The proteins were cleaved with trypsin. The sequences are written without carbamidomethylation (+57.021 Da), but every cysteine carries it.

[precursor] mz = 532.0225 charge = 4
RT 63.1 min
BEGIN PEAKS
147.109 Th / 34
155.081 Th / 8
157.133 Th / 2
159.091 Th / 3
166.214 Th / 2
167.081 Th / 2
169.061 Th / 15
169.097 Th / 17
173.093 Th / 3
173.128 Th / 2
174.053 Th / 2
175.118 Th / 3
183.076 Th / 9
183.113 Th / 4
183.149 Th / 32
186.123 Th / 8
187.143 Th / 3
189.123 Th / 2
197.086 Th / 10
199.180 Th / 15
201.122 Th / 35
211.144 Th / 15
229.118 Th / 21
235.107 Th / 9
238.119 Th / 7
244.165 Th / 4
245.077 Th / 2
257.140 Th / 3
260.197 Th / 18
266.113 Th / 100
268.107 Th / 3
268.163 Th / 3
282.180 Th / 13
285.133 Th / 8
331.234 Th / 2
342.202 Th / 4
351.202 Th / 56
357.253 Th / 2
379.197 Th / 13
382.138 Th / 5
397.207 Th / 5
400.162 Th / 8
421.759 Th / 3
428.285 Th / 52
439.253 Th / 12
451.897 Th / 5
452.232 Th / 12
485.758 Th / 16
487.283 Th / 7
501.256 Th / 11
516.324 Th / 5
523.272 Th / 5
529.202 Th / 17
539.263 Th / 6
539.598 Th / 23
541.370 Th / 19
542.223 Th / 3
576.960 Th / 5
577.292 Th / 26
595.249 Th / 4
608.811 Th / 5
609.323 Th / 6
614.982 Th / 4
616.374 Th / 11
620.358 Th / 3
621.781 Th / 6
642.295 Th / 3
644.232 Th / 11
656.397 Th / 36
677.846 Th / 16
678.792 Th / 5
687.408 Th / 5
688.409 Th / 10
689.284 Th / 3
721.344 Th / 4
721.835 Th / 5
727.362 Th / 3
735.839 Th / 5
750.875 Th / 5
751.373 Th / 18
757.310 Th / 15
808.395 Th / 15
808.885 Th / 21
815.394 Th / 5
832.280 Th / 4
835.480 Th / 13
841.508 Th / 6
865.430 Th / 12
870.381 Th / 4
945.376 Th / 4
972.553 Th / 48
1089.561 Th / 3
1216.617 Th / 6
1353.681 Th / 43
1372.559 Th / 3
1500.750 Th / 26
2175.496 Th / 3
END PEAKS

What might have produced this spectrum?
EGPLLDFHEDMGKDLPAIK - 0.99

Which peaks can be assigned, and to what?
b(3)-H2O (266.113), y(4) (428.285), y(9) (972.553), y(12) (1353.681), y(6) (656.397), y(13) (1500.750), y(5) (541.370), y(2) (260.197), int(DFHE) (529.202), y(14)^2+ (808.395), b(2)-H2O (169.061), int(LPA) (282.180), b(4)-H2O (379.197), int(PLLD) (439.253), int(DFH) (400.162), y(11) (1216.617), y(8) (841.508), y(14)^3+ (539.263), y(13)^2+ (750.875), b(4) (397.207), y(15)^3+ (576.960), y(12)^3+ (451.897), y(11)^2+ (608.811), int(LLD) (342.202), int(GPL) (268.163), y(3) (331.234)

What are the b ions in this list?
b4.